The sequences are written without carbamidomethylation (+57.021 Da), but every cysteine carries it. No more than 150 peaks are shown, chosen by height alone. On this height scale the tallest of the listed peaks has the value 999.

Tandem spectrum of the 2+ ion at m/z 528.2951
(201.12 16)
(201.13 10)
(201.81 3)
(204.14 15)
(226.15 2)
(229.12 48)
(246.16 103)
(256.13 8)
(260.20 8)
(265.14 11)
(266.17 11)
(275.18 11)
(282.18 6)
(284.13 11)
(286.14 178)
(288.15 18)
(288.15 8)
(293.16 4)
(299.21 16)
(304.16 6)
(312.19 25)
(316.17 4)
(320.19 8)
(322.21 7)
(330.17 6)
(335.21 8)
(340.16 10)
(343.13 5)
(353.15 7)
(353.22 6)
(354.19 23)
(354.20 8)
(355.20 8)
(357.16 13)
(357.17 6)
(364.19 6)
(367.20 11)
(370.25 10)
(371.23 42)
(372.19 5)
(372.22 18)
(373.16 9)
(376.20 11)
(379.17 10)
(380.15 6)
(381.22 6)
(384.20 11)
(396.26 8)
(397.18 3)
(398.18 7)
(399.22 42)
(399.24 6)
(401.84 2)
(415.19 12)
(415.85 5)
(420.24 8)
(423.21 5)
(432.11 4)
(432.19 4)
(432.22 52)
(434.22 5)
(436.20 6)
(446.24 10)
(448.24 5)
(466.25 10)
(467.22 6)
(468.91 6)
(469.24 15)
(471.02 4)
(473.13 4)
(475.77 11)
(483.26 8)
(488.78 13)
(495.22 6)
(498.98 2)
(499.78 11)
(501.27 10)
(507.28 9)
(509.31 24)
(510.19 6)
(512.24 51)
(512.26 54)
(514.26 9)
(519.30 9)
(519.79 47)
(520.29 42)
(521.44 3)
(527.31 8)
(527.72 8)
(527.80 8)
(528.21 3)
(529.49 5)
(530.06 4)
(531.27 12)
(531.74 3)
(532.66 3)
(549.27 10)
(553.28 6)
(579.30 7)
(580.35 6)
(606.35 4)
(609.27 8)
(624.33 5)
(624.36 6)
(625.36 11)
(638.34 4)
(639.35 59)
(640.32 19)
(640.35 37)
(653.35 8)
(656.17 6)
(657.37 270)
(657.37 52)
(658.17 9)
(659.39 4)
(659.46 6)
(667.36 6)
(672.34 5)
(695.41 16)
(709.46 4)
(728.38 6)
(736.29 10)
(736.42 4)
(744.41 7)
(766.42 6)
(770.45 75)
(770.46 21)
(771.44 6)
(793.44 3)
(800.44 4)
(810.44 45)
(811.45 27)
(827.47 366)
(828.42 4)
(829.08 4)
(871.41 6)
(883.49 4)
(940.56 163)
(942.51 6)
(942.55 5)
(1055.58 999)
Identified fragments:
201.13  a2+
226.15  KP internal
229.12  b2+
246.16  y2+
265.14  y5++
284.13  PGE internal
286.14  b3+
299.21  GLK internal
320.19  y6-H2O++
371.23  a4+
396.26  GLKP internal
399.22  b4+
415.19  y4-NH3+
432.22  y4+
509.31  b5-H2O+
512.24  y5-NH3+
519.30  p-H2O++
519.79  p-NH3++
520.29  p-NH3++ 13C
606.35  b6-H2O+
624.36  b6+
639.35  y6-H2O+
640.35  y6-H2O+ 13C
657.37  y6+
770.45  y7+
810.44  b8+
811.45  b8+ 13C
827.47  y8+
940.56  y9+
1055.58  p+
Sequence: DLGLKPGEAR
Chance of being right: 99%
Calculated monoisotopic mass: 1054.5771 Da | Explained intensity: 68% | Source protein: Uncharacterized protein (CCNA_00712, A0A0H3C642) | Species: Caulobacter vibrioides | Stretches of unproven order: G7-E8, A9-R10

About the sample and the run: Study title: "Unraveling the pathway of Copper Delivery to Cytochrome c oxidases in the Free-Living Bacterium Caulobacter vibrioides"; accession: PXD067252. The analysed material came from Caulobacter vibrioides NA1000. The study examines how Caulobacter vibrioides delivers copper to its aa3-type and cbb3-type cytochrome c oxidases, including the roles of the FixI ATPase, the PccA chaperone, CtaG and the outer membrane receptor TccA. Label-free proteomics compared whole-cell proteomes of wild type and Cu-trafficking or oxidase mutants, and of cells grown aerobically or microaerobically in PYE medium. Recorded for this sample: strain: NA1000; material: whole cells. Enzyme: trypsin. Which instrument? timsTOF Pro.